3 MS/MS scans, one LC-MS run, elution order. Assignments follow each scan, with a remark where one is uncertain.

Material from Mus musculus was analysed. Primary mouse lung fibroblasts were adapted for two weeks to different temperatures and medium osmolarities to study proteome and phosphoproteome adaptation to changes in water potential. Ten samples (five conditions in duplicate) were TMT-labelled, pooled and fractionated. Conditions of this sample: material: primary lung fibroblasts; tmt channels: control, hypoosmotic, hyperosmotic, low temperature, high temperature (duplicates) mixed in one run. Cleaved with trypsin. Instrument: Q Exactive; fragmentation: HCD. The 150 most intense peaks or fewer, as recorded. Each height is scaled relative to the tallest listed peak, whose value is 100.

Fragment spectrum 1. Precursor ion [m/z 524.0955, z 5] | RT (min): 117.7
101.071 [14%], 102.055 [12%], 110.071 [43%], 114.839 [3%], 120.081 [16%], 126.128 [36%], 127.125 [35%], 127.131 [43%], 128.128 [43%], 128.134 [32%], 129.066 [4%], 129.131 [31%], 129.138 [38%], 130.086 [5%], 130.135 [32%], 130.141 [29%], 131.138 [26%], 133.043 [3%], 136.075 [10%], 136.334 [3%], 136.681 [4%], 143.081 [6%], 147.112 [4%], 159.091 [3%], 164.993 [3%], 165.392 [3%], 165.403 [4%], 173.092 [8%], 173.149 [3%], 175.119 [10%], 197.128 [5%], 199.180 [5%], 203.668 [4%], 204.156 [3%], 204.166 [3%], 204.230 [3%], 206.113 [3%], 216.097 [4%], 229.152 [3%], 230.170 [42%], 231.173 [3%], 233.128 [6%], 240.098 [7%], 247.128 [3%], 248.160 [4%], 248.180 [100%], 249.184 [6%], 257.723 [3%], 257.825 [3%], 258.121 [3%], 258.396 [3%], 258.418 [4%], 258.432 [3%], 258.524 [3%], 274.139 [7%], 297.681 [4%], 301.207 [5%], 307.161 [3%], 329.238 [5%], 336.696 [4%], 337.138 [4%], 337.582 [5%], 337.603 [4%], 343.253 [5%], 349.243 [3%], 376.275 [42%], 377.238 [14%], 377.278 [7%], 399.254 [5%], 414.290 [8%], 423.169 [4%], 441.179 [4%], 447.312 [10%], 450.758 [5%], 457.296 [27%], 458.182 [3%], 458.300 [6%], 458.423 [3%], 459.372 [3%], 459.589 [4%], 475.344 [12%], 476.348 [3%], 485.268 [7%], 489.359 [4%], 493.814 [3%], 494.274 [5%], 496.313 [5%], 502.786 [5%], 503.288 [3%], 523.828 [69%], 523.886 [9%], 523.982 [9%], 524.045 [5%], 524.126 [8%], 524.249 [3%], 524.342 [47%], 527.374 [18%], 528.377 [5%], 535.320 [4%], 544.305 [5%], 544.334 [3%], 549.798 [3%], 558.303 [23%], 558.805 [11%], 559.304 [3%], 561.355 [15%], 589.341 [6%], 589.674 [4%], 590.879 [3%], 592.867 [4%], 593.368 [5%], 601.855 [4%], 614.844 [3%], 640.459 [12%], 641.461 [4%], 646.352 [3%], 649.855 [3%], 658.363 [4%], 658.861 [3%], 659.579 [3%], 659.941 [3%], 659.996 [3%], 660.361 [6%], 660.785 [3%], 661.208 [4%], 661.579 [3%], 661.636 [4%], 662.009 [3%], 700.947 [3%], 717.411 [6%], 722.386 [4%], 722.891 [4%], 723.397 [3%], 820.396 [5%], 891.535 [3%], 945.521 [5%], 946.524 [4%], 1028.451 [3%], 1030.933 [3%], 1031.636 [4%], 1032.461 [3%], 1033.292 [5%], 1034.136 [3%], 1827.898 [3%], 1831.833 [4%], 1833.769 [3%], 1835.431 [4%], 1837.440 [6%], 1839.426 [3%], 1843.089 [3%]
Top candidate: [+229.1629]-LRENSASQISQLEQQLNAK[+229.1629] via the M+1 peak [near certain, 98%]
Chemical formula: C105[13C]8H193N31[15N]2O37
Theoretical neutral mass: 2614.4444 Da
Intensity explained: 41%
Bonds covered: 10 of 18
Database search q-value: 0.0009
Protein: Homeobox protein cut-like 1 (Cux1, P53564)
Observed mass: 2615.441 Da (M+1 peak)
Order not shown by the fragments: R2-A6, L12-L16
Peak assignments: 101.07 Imm-Q, 102.06 Imm-E, 126.13 reporter ion, 127.13 reporter ion, 127.13 reporter ion, 128.13 reporter ion, 128.13 reporter ion, 129.13 reporter ion, 129.14 reporter ion, 130.14 reporter ion, 130.14 reporter ion, 131.14 reporter ion, 230.17 cleaved tag, 231.17 cleaved tag isotope, 343.25 b1, 376.28 y1, 377.28 y1 isotope, 447.31 y2, 450.76 b6(2+), 485.27 b7-H2O(2+), 494.27 b7(2+), 558.30 b8(2+), 558.81 b8(2+) isotope, 559.30 b8(2+) 2nd isotope, 561.36 y3, 614.84 b9(2+), 658.36 b10(2+), 658.86 b10(2+) isotope, 722.39 b11(2+), 722.89 b11(2+) isotope, 723.40 b11(2+) 2nd isotope

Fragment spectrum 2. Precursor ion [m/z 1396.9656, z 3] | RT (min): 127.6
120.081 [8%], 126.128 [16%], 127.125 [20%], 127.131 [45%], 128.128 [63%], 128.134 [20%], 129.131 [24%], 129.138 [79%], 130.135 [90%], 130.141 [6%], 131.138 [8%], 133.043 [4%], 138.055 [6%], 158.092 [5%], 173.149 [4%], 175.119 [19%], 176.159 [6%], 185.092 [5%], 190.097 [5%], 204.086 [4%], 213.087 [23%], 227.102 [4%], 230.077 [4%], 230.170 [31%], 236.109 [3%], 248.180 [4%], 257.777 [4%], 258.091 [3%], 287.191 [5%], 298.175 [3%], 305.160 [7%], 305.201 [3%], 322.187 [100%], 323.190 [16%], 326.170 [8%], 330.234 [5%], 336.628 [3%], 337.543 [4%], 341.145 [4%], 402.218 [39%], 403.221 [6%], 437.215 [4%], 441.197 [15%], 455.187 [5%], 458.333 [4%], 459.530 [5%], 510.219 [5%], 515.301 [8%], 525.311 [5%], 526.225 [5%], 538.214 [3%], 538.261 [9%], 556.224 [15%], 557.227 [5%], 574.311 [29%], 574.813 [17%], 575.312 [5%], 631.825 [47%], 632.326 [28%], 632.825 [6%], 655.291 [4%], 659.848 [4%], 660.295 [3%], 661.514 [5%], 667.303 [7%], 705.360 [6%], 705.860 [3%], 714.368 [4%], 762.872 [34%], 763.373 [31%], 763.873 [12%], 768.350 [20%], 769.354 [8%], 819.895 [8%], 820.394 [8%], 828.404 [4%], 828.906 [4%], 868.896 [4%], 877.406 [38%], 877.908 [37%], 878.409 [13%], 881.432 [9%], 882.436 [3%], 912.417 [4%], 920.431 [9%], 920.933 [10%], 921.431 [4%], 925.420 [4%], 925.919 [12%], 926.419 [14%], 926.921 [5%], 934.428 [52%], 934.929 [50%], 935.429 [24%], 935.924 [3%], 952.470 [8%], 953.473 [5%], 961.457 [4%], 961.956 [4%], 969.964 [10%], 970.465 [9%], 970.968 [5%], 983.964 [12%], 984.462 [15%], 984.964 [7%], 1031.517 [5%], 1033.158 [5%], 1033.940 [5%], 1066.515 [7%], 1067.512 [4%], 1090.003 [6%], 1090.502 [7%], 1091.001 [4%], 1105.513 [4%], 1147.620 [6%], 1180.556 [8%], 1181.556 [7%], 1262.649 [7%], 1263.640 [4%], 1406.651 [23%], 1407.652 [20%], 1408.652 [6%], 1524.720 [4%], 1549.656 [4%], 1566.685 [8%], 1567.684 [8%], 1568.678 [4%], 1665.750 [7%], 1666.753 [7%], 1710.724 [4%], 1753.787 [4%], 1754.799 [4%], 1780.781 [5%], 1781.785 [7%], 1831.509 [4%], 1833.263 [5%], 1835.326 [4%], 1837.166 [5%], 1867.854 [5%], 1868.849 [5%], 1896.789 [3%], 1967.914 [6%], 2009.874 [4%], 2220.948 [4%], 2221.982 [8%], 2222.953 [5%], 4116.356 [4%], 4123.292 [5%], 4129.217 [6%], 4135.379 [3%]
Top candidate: [+229.1629]-GDIC[+57.0215]K[+229.1629]DDFDNDNVPDIDDVC[+57.0215]PENNAITETDFR via the M+2 peak [near certain, 99%]
Chemical formula: C169[13C]8H270N44[15N]2O67S2
Theoretical neutral mass: 4185.8785 Da
Intensity explained: 85%
Bonds covered: 26 of 31
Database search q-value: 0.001
Protein: Thrombospondin-2 (Thbs2, Q03350)
Observed mass: 4187.875 Da (M+2 peak)
Order not shown by the fragments: C4-D6, P14-D15, I16-D17, P21-E22
Peak assignments: 120.08 Imm-F, 126.13 reporter ion, 127.13 reporter ion, 127.13 reporter ion, 128.13 reporter ion, 128.13 reporter ion, 129.13 reporter ion, 129.14 reporter ion, 130.14 reporter ion, 130.14 reporter ion, 131.14 reporter ion, 133.04 Imm-C(cam), 158.09 y1-NH3, 175.12 y1, 185.09 internal-PD-CO, 213.09 internal-PD, 227.10 internal-PE, 230.08 internal-DN, 230.17 cleaved tag, 258.09 internal-C[+57.0215]P, 287.19 b1, 305.16 y2-NH3, 322.19 y2, 323.19 y2 isotope, 326.17 internal-PDI, 341.15 internal-PEN, 402.22 b2, 403.22 b2 isotope, 437.22 y3, 441.20 internal-PDID, 455.19 internal-PENN, 515.30 b3, 526.23 internal-PENNA, 538.26 y4, 556.22 internal-PDIDD, 557.23 internal-PDIDD isotope, 574.31 b6(2+), 574.81 b6(2+) isotope, 575.31 b6(2+) 2nd isotope, 631.83 b7(2+), 632.33 b7(2+) isotope, 632.83 b7(2+) 2nd isotope, 655.29 internal-PDIDDV, 667.30 y5, 705.36 b8(2+), 705.86 b8(2+) isotope, 762.87 b9(2+), 763.37 b9(2+) isotope, 763.87 b9(2+) 2nd isotope, 768.35 y6, 769.35 y6 isotope, 819.90 b10(2+), 820.39 b10(2+) isotope, 868.90 b11-NH3(2+), 877.41 b11(2+), 877.91 b11(2+) isotope, 878.41 b11(2+) 2nd isotope, 881.43 y7, 882.44 y7 isotope, 925.42 b12-H2O(2+), 925.92 b12-NH3(2+), 926.42 b12-NH3(2+) isotope, 926.92 b12-NH3(2+) 2nd isotope, 934.43 b12(2+), 934.93 b12(2+) isotope, 935.43 b12(2+) 2nd isotope, 935.92 b12(2+) 3rd isotope, 952.47 y8, 953.47 y8 isotope, 983.96 b13(2+), 984.46 b13(2+) isotope, 984.96 b13(2+) 2nd isotope, 1066.52 y9, 1067.51 y9 isotope, 1090.00 b15(2+), 1090.50 b15(2+) isotope, 1091.00 b15(2+) 2nd isotope, 1147.62 b6, 1180.56 y10, 1181.56 y10 isotope, 1262.65 b7, 1406.65 y12, 1407.65 y12 isotope, 1408.65 y12 2nd isotope, 1549.66 y13-NH3, 1566.69 y13, 1567.68 y13 isotope, 1568.68 y13 2nd isotope, 1665.75 y14, 1666.75 y14 isotope, 1780.78 y15, 1781.79 y15 isotope, 1867.85 b12, 1868.85 b12 isotope, 2220.95 y19

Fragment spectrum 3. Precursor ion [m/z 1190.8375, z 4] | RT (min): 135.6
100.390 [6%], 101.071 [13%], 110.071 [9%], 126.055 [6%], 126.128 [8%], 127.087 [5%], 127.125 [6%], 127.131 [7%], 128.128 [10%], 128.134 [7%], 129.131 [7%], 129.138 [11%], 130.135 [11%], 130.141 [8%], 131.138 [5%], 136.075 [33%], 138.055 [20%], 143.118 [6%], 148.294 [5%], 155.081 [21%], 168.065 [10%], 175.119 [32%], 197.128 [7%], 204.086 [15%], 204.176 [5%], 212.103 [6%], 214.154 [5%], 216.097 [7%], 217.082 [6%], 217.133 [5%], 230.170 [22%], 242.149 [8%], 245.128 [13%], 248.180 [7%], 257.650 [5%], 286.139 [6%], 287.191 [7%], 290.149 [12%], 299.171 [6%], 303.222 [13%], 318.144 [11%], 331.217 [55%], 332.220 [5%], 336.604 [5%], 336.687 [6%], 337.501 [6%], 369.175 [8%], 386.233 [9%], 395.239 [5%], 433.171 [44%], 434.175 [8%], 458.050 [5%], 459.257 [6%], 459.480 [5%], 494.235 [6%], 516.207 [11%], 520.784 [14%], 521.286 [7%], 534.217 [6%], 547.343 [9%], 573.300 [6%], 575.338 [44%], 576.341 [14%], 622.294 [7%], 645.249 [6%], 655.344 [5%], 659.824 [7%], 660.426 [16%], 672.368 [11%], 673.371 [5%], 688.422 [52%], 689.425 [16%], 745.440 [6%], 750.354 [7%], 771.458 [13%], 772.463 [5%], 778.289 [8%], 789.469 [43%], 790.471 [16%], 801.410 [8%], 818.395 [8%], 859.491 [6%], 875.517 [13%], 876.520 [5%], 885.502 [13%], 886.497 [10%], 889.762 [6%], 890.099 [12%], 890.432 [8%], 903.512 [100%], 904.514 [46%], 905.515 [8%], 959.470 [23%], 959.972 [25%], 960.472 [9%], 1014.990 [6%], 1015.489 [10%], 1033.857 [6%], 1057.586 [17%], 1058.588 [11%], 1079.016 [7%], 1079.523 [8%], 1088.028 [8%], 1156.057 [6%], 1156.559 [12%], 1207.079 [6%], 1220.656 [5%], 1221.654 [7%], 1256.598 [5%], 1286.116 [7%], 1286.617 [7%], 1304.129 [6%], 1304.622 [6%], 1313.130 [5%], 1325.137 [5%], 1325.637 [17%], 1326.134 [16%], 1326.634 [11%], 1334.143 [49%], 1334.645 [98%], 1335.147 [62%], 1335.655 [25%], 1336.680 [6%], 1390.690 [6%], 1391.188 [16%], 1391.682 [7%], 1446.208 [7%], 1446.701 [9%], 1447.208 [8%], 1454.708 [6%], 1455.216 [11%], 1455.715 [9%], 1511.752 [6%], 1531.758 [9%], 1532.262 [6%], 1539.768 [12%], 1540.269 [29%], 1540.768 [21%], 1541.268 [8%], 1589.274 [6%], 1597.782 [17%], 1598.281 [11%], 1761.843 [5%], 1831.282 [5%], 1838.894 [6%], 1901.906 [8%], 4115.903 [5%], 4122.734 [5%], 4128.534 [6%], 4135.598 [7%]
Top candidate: [+229.1629]-TPFITNPGYDTEN[+0.9840]GIQLPGTTHQQPSVGQQMIFEEHGFRR via the M+2 peak [toss-up, 60%]; or [+229.1629]-TPFITNPGYDTENGIQLPGTTHQQPSVGQQMIFEEHGFRR via the M+3 peak [long shot, 10%]; or [+229.1629]-TPFITNPGYDTENGIQLPGTTHQQ[+0.9840]PSVGQQMIFEEHGFRR via the M+2 peak [long shot, 5%]; or [+229.1629]-TPFITNPGYDTENGIQLPGTTHQ[+0.9840]QPSVGQQMIFEEHGFRR via the M+2 peak [long shot, 5%]
A deamidated peptide is hard to tell from a heavier isotope of the unmodified one.
Protein: Fibronectin (Fn1, P11276)
Observed mass: 4759.321 Da (M+2 peak)
Peak assignments (top candidate): 101.07 Imm-Q, 110.07 Imm-H, 126.13 reporter ion, 127.09 internal-PG-CO, 127.13 reporter ion, 127.13 reporter ion, 128.13 reporter ion, 128.13 reporter ion, 129.13 reporter ion, 129.14 reporter ion, 130.14 reporter ion, 130.14 reporter ion, 131.14 reporter ion, 136.08 Imm-Y, 155.08 internal-PG, 175.12 y1, 212.10 internal-NP, 214.15 internal-IQ-CO, 216.10 internal-TN, 217.08 internal-DT, 217.13 internal-PF-CO, 230.17 cleaved tag, 242.15 internal-IQ, 245.13 internal-PF, 286.14 internal-N[+0.9840]GI, 299.17 internal-GIQ, 303.22 a1, 318.14 internal-PGY, 331.22 b1, 332.22 b1 isotope, 336.69 y5(2+), 433.17 internal-PGYD, 434.18 internal-PGYD isotope, 459.26 internal-PFIT, 494.24 internal-PGTTH, 534.22 internal-PGYDT, 547.34 a3, 573.30 internal-PFITN, 575.34 b3, 576.34 b3 isotope, 622.29 internal-PGTTHQ, 655.34 y5-NH3, 660.43 a4, 672.37 y5, 673.37 y5 isotope, 688.42 b4, 689.43 b4 isotope, 771.46 b5-H2O, 772.46 b5-H2O isotope, 789.47 b5, 790.47 b5 isotope, 801.41 y6, 875.52 a6, 876.52 a6 isotope, 885.50 b6-H2O, 886.50 b6-H2O isotope, 889.76 y23(3+), 890.10 y23(3+) isotope, 890.43 y23(3+) 2nd isotope, 903.51 b6, 904.51 b6 isotope, 905.52 b6 2nd isotope, 959.47 y16(2+), 959.97 y16(2+) isotope, 960.47 y16(2+) 2nd isotope, 1014.99 y17-NH3(2+), 1015.49 y17-NH3(2+) isotope, 1057.59 b8, 1058.59 b8 isotope, 1079.02 y18-NH3(2+), 1079.52 y18-NH3(2+) isotope, 1156.06 y19(2+), 1156.56 y19(2+) isotope, 1220.66 b9, 1221.65 b9 isotope, 1325.14 y23-H2O(2+), 1325.64 y23-NH3(2+), 1326.13 y23-NH3(2+) isotope, 1326.63 y23-NH3(2+) 2nd isotope, 1334.14 y23(2+), 1334.65 y23(2+) isotope, 1335.15 y23(2+) 2nd isotope, 1335.66 y23(2+) 3rd isotope, 1390.69 y24(2+), 1391.19 y24(2+) isotope, 1391.68 y24(2+) 2nd isotope, 1454.71 y25(2+), 1455.22 y25(2+) isotope, 1455.72 y25(2+) 2nd isotope, 1539.77 y27(2+), 1540.27 y27(2+) isotope, 1540.77 y27(2+) 2nd isotope, 1541.27 y27(2+) 3rd isotope